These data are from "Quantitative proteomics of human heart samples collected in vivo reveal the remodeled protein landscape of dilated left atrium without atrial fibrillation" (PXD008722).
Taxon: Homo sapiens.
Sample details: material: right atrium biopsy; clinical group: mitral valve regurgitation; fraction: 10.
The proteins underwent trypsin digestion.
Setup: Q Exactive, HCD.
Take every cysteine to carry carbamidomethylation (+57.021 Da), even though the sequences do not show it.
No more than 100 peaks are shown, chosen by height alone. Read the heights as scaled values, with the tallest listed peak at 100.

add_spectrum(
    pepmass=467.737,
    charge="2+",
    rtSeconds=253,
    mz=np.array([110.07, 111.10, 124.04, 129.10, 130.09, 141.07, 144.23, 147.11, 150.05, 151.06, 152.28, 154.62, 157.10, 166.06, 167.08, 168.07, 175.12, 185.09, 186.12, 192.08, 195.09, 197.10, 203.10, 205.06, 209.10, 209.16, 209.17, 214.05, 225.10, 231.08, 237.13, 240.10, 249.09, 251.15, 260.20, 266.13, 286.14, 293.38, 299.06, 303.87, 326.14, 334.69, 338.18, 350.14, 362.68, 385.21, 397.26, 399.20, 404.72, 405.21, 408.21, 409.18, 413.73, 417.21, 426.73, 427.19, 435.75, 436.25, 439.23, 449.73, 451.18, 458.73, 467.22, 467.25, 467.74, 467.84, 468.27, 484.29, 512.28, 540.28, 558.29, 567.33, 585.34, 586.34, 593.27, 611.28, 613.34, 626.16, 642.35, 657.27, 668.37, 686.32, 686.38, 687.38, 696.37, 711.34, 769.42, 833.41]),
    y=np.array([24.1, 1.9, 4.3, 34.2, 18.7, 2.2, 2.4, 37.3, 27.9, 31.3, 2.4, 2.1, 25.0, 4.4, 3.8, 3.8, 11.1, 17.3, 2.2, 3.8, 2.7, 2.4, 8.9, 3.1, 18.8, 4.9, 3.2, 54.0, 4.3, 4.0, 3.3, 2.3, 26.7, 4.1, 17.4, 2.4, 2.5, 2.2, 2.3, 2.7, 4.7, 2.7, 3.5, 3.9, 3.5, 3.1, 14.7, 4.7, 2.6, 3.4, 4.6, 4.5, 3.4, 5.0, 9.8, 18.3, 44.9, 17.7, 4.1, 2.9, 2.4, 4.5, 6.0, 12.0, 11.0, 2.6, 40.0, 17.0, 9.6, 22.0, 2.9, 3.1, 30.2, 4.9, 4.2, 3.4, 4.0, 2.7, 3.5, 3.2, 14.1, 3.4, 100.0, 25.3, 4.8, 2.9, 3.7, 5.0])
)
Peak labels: 147.11 y1 +K, 260.20 y2 +L, 397.26 y3 +H, 484.29 y4 +S, 585.34 y5 +T, 686.38 y6 +T, 833.41 y7 +M[+15.9949], 417.21 y7++, 249.09 b2 +TM[+15.9949], 350.14 b3 +T, 451.18 b4 +T, 129.10 y1-H2O, 130.09 y1-NH3, 567.33 y5-H2O, 668.37 y6-H2O, 334.69 y6-H2O++, 769.42 y7-CH4SO, 385.21 y7-CH4SO++, 408.21 y7-H2O++, 185.09 b2-CH4SO, 231.08 b2-H2O, 286.14 b3-CH4SO, 611.28 b6-CH4SO, 657.27 b6-H2O, 458.73 p-H2O++, 197.10 internal SH-CO, 203.10 internal TT, 225.10 internal SH, 251.15 internal HL, 326.14 internal TSH, 338.18 internal SHL, 427.19 internal TTSH, 439.23 internal TSHL, 110.07 imm H, 586.34 y5 isotope, 687.38 y6 isotope
Top hit: TM[+15.9949]TTSHLK
How sure: high
PTMs: oxidation on M2
Formula: C38H67N11O14S
Calculated mass: 933.4590 Da
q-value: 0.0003
Source protein: Dr1-associated corepressor (DRAP1, Q14919)
Taxon: Homo sapiens
Measured neutral mass: 933.459 Da
Order not fixed by the main ion series: none